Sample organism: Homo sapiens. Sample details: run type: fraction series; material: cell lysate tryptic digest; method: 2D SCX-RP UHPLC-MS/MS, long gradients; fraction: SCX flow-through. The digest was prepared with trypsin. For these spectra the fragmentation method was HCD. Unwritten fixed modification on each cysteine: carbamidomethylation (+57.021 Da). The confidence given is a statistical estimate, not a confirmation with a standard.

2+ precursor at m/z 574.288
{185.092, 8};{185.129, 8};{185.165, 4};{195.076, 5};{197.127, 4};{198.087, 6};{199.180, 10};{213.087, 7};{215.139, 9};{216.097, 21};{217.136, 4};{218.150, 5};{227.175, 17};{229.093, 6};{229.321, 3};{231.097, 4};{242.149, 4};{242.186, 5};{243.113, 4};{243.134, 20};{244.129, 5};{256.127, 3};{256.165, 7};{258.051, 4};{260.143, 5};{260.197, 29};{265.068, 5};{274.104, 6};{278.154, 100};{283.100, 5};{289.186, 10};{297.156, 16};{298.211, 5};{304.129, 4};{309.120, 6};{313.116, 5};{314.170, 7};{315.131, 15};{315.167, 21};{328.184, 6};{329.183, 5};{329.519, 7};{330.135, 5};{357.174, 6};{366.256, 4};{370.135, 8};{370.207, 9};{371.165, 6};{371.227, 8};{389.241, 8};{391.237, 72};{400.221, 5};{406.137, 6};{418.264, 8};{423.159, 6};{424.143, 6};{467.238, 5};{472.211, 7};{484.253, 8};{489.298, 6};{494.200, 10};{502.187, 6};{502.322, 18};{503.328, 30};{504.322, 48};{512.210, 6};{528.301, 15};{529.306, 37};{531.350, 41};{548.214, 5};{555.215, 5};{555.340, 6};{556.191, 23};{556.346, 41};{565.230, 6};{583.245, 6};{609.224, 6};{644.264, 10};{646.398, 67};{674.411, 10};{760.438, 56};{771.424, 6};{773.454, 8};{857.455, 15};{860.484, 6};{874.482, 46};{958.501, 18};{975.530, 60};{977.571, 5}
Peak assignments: y2 +MK (278.154), y3 +I (391.237), y4 +I (504.322), y6 +AA (646.398), y7 +N (760.438), y8 +N (874.482), y9 +T (975.530), b2 +(carb)-ET (274.104), b4 +NN (502.187), b6 +AA (644.264), y2-H2O (260.143), y8-NH3 (857.455), y9-NH3 (958.501), b3-H2O (370.135), b5-H2O (555.215), int AI (185.129), int TN-H2O (198.087), int II-CO (199.180), int TN (216.097), int II (227.175), int NN (229.093), int AAI (256.165), int AII (298.211), int NAAI (370.207), int NNAA (371.165)
Peptide matches:
1) (carb)-ETNNAAIIMK [strong, 90%]
Formula: C47H82N14O17S
Intensity explained: 50%
Bond coverage: 7 of 9
Source protein: Glia maturation factor beta (GMFB, P60983)
Residues: 26-35
Taxon: Homo sapiens
Order taken from the database: M9-K10